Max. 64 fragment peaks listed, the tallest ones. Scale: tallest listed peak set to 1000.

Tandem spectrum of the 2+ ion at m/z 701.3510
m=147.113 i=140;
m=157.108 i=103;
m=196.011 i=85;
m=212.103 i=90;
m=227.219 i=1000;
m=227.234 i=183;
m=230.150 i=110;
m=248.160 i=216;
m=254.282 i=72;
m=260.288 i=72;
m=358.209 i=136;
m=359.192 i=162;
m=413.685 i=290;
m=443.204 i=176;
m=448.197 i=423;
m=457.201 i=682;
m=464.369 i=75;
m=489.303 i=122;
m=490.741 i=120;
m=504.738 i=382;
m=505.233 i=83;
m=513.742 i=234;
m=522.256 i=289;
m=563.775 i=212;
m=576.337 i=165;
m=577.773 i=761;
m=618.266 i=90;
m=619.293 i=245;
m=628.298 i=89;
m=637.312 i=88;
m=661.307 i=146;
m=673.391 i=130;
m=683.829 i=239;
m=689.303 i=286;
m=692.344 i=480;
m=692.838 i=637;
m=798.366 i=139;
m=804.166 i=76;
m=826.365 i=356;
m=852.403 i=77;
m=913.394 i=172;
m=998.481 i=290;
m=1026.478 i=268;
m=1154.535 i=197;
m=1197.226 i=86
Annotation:
y1 +K	147.113
y2 +T	248.160
y4 +LQ	489.303
y5 +S	576.337
b5	618.266
b6 +A	689.303
b7 +H	826.365
b7++	413.685
b8 +S	913.394
b8++	457.201
b9 +L	1026.478
b9++	513.742
b10 +Q	1154.535
b10++	577.773
b11++ +T	628.298
y2-H2O	230.150
y3-H2O	358.209
y3-NH3	359.192
b8-H2O++	448.197
b9-H2O++	504.738
b9-NH3++	505.233
b11-H2O++	619.293
a6	661.307
a7	798.366
a9	998.481
prec-H2O++	692.344
prec-NH3++	692.838
Sequence: RNESMAHSLQTK
Posterior probability: 0.99
Modified residues: none | Elemental formula: C56H96N20O20S | Calculated monoisotopic mass: 1400.6830 Da | Mass error: +3.1 ppm | Explained intensity: 70% | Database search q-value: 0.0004 | Species: Danio rerio

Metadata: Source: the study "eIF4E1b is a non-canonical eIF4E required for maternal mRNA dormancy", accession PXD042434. Sample origin: Danio rerio. Protein cleavage by trypsin. The spectra were recorded with HCD fragmentation.